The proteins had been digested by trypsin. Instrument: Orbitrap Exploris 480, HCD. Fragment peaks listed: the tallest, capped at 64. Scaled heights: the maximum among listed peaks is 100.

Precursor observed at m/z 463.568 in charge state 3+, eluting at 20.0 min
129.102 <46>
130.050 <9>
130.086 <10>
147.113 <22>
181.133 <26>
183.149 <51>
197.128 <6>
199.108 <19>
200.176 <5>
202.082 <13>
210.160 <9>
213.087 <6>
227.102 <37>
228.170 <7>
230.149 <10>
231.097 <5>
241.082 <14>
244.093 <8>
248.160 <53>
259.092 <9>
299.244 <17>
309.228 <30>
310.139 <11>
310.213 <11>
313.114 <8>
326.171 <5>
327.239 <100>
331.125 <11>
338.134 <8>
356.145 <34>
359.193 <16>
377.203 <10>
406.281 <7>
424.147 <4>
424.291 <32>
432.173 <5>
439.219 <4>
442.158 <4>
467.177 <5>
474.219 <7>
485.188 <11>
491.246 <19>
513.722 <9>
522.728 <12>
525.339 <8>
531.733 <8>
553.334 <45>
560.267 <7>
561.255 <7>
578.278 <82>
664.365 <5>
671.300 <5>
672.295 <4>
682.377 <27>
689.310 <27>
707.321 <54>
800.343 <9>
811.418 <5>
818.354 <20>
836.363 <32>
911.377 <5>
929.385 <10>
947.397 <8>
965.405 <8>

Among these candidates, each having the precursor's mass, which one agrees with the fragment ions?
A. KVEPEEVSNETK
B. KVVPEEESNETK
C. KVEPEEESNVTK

B.

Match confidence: very strong, 99%
Fragment annotation:
* 147.113 = y_1
* 248.160 = y_2
* 377.203 = y_3
* 491.246 = y_4
* 578.278 = y_5
* 707.321 = y_6
* 836.363 = y_7
* 965.405 = y_8
* 531.733 = y_9++
* 228.170 = b_2
* 327.239 = b_3
* 424.291 = b_4
* 553.334 = b_5
* 682.377 = b_6
* 811.418 = b_7
* 129.102 = y_1-H2O
* 130.086 = y_1-NH3
* 230.149 = y_2-H2O
* 359.193 = y_3-H2O
* 474.219 = y_4-NH3
* 560.267 = y_5-H2O
* 561.255 = y_5-NH3
* 689.310 = y_6-H2O
* 818.354 = y_7-H2O
* 947.397 = y_8-H2O
* 522.728 = y_9-H2O++
* 210.160 = b_2-H2O
* 309.228 = b_3-H2O
* 310.213 = b_3-NH3
* 406.281 = b_4-H2O
* 664.365 = b_6-H2O
* 200.176 = a_2
* 299.244 = a_3
* 525.339 = a_5
* 197.128 = int VP
* 199.108 = int PE-CO
* 202.082 = int SN
* 213.087 = int ET-H2O
* 227.102 = int PE
* 231.097 = int ET
* 241.082 = int EE-H2O
* 244.093 = int NE
* 259.092 = int EE
* 313.114 = int ESN-H2O
* 326.171 = int VPE
* 331.125 = int ESN
* 338.134 = int PEE-H2O
* 356.145 = int PEE
* 432.173 = int SNET
* 485.188 = int PEEE